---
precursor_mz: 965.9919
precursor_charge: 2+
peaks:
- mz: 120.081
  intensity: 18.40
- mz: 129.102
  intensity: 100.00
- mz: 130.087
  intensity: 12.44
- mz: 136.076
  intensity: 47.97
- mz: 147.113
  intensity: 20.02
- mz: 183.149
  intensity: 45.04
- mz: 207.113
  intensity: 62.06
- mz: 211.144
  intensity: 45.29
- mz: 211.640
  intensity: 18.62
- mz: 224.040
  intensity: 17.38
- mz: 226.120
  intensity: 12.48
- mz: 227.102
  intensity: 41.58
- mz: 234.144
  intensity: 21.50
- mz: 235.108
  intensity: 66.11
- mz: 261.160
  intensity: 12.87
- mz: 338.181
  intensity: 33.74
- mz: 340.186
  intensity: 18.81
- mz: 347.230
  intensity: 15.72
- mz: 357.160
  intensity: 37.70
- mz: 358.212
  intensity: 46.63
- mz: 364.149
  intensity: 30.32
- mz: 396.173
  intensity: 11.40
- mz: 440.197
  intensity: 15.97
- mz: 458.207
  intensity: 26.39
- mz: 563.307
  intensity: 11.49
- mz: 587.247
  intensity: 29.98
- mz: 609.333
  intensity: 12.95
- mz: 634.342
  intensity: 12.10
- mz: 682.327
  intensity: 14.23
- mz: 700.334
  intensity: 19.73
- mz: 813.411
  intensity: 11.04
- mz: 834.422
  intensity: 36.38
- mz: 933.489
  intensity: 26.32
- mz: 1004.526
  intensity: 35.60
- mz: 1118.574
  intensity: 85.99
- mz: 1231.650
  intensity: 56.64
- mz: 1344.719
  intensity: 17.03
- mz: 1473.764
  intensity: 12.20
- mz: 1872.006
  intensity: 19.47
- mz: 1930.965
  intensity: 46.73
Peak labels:
y(1)-H2O	129.102
y(1)-NH3	130.087
y(1)	147.113
int. N[-17.0265]K	226.120
y(2)	234.144
y(3)	347.230
b(3)	357.160
b(4)-H2O	440.197
b(4)	458.207
y(5)	563.307
b(5)	587.247
y(6)	634.342
b(6)-H2O	682.327
b(6)	700.334
b(7)	813.411
y(8)	834.422
y(9)	933.489
y(10)	1004.526
y(11)	1118.574
y(12)	1231.650
y(13)	1344.719
y(14)	1473.764
Peptide: MN[-17.0265]KTELINAVAEASELSK
Confidence: weak
Measured neutral mass: 1929.969 Da

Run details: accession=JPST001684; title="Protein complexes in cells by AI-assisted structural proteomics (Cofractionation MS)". The sample is from Bacillus subtilis subsp. subtilis str. 168. B. subtilis 168 cells crosslinked in cell with DSSO or untreated, lysed, native size-exclusion co-fractionation, trypsin digestion, C18 cleanup; label-free LC-MS/MS on Q Exactive HF with Ultimate 3000, 90 min gradient; MaxQuant peak lists. The peptides result from digestion with trypsin.